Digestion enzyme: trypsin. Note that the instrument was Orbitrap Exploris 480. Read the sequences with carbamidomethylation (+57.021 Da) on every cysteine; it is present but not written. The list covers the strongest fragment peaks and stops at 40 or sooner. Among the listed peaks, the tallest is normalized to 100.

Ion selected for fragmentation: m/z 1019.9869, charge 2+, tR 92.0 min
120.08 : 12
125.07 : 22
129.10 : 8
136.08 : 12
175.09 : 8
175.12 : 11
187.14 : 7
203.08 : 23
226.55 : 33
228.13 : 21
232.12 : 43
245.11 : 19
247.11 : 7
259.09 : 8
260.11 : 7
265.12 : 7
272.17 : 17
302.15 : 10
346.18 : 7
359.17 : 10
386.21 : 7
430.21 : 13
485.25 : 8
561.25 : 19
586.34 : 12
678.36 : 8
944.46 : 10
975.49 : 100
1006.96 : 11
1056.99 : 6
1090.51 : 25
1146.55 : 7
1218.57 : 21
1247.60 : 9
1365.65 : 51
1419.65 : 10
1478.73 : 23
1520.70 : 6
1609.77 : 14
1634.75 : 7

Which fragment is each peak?
immonium F at 120.08, immonium Y at 136.08, a2 at 175.09, y1 at 175.12, b2 at 203.08, internal-VQ at 228.13, internal-QM at 260.11, y2 at 272.17, b3 at 302.15, internal-MVQ at 359.17, y3 at 386.21, b4 at 430.21, b5 at 561.25, y5 at 586.34, y8 at 975.49, y9 at 1090.51, y10 at 1218.57, y11 at 1365.65, y12 at 1478.73, y13 at 1609.77

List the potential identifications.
{"AMVQMIFQDPYESLNPR": "99%"}

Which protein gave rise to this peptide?
Oligopeptide/dipeptide ABC transporter, ATP-binding protein (Ferpe_1458, H9UDD4), residues 94 to 110.

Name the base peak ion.
Ion y8 is the peak at m/z 975.49: the last 8 residues (PYESLNPR), charge 1+.

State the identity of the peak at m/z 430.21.
The ion observed at m/z 430.21 is b4. It represents the first 4 residues (AMVQ), charge 1+.